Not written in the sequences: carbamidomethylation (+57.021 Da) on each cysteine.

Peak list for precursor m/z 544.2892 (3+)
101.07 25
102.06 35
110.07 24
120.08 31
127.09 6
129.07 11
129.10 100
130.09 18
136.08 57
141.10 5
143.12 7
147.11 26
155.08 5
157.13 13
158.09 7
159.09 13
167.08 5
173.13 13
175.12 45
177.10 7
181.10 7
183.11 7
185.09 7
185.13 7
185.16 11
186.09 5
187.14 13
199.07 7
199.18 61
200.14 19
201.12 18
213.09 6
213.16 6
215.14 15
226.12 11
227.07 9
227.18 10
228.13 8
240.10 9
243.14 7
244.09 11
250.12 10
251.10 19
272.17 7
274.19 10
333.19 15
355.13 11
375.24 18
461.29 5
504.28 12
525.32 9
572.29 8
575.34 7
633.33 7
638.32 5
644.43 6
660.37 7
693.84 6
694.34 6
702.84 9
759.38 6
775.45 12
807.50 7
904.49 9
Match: IIEDQQESLNKWK, probability 0.99
Chemical formula: C72H115N19O24 | Cleavages seen: 8 of 12 | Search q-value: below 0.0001 | Neutral mass: 1629.846 Da | Order taken from the database: D4-Q6, S8-N10
Labelled peaks: 101.07 [Imm-Q]; 102.06 [Imm-E]; 129.10 [y1-H2O]; 130.09 [y1-NH3]; 147.11 [y1]; 159.09 [Imm-W]; 199.18 [a2]; 227.18 [b2]; 333.19 [y2]; 461.29 [y3]; 572.29 [y9-NH3 2+]; 638.32 [y10 2+]; 693.84 [y11-H2O 2+]; 694.34 [y11-H2O 2+ 13C]; 702.84 [y11 2+]; 759.38 [y12 2+]; 775.45 [y6]; 904.49 [y7]

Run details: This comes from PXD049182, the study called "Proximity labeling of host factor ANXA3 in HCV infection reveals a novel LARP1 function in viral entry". Recorded for this sample: organism: Homo sapiens; hepatitis C virus; strain: Huh7.5; material: cell lysate streptavidin pull-down; extract: biotinylated proteins, streptavidin enrichment, in-gel trypsin digest. Cleavage enzyme: trypsin. MS2 spectra: HCD, acquired on Q Exactive.